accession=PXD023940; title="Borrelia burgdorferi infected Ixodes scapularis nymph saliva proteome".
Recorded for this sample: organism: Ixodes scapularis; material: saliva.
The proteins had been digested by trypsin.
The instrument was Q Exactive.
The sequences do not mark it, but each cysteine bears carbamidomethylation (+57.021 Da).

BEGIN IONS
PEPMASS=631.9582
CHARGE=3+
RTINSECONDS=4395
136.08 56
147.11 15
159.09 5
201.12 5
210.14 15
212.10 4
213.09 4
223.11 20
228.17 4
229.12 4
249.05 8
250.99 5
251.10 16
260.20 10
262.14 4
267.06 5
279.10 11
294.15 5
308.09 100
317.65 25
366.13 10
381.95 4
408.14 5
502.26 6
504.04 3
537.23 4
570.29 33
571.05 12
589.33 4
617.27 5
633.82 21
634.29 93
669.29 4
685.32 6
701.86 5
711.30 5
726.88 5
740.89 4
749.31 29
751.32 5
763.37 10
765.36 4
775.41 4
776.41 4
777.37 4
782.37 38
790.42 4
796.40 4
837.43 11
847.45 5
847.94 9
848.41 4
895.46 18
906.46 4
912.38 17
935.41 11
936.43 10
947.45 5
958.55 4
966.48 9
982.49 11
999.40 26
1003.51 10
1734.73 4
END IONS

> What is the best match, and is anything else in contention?
VKYEDFLSYDPNEM(+15.99)K
Reliability: 0.99

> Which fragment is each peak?
y1 (147.11); y2 (294.15); y4 (537.23); y5 (634.29); y5++ (317.65); y6 (749.31); y7 (912.38); y8 (999.40); b2 (228.17); b6 (782.37); b7 (895.46); b8 (982.49); y5-CH4SO (570.29); y5-NH3 (617.27); y6-CH4SO (685.32); y8-CH4SO (935.41); b4-H2O (502.26); int(LS) (201.12); int(PN) (212.10); int(DP) (213.09); int(SY-CO) (223.11); int(SY) (251.10); int(YD) (279.10); int(SYD) (366.13); int(YED) (408.14); immonium Y (136.08)

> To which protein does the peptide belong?
Putative lysosomal acid phosphatase (A0A4D5S8C1, Ixodes scapularis), residues 147 to 161; number of other genes with the same peptide: 1.

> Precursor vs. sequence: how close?
With a calculated m/z of 631.9574, the error comes to +1.3 ppm.

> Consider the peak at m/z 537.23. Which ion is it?
The identity of the m/z 537.23 peak is y4: the last 4 residues (NEMK), charge 1+.